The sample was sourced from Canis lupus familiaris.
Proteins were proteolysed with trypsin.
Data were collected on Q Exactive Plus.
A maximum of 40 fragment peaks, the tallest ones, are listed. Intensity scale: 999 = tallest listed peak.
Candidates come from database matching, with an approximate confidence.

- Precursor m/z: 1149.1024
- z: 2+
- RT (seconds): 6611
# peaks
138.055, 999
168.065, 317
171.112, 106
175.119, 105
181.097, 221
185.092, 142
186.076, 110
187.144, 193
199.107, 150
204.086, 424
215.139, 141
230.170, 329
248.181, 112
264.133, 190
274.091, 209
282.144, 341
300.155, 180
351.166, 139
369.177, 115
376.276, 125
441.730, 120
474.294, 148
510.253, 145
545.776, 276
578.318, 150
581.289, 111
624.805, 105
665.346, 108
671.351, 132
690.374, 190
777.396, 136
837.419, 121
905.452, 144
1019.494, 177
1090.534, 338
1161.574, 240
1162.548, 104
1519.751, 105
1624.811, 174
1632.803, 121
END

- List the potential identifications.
  (+229.16)-MLSESQNAASGTILSPTTLF - 99%

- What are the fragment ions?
  578.318 (y5); 665.346 (y6); 474.294 (b2); 690.374 (b4); 777.396 (b5); 905.452 (b6); 1019.494 (b7); 1090.534 (b8); 1161.574 (b9); 1519.751 (b13); 282.144 (int PTT-H2O); 300.155 (int PTT); 230.170 (whole tag)

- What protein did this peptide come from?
  Angiotensinogen (AGT, A0A8C0NFU3), residues 173 to 192 (shared; other genes: 1).

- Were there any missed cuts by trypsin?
  Missed sites: 0.